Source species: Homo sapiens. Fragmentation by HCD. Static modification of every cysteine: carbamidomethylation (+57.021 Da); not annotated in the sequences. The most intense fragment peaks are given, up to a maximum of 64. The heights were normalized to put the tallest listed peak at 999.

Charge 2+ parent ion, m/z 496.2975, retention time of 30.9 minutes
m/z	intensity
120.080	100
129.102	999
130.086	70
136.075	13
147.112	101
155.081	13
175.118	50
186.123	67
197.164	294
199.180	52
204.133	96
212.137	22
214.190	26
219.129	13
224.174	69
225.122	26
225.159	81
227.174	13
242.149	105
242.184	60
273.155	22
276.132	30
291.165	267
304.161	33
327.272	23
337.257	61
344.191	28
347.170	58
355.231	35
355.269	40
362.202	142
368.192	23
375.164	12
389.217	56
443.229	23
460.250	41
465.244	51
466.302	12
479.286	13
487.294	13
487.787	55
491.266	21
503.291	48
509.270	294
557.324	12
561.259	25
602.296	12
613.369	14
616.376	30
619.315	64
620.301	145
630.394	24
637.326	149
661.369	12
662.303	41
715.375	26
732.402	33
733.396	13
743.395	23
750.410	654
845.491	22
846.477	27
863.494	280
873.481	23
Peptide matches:
1. KIIQFASGK: 99%
Modified residues: none | Error: -5.8 ppm | Bond coverage: 8 of 8 | Protein match: Ethanolamine-phosphate cytidylyltransferase (PCYT2, Q99447) | Location: 199-207 | Measured neutral mass: 990.580 Da | Residues the ladder does not order: none
Ions assigned:
120.080	100	imm F
129.102	999	y1-H2O
130.086	70	y1-NH3
136.075	13	unknown
147.112	101	y1
155.081	13	unknown
175.118	50	unknown
186.123	67	y2-H2O
197.164	294	unknown
199.180	52	int(II-CO)
204.133	96	y2
212.137	22	unknown
214.190	26	a2
219.129	13	unknown
224.174	69	b2-H2O
225.122	26	unknown
225.159	81	b2-NH3
227.174	13	int(II)
242.149	105	int(IQ)
242.184	60	b2
273.155	22	y3-H2O
276.132	30	int(QF)
291.165	267	y3
304.161	33	unknown
327.272	23	a3
337.257	61	b3-H2O
344.191	28	y4-H2O
347.170	58	int(QFA)
355.231	35	int(IIQ)
355.269	40	b3
362.202	142	y4
368.192	23	unknown
375.164	12	unknown
389.217	56	int(IQF)
443.229	23	unknown
460.250	41	int(IQFA)
465.244	51	unknown
466.302	12	b4-NH3
479.286	13	unknown
487.294	13	precursor-H2O²⁺
487.787	55	precursor-NH3²⁺
491.266	21	unknown
503.291	48	unknown
509.270	294	y5
557.324	12	unknown
561.259	25	unknown
602.296	12	unknown
613.369	14	b5-NH3
616.376	30	unknown
619.315	64	y6-H2O
620.301	145	y6-NH3
630.394	24	b5
637.326	149	y6
661.369	12	unknown
662.303	41	unknown
715.375	26	unknown
732.402	33	y7-H2O
733.396	13	unknown
743.395	23	unknown
750.410	654	y7
845.491	22	b8
846.477	27	unknown
863.494	280	y8
873.481	23	unknown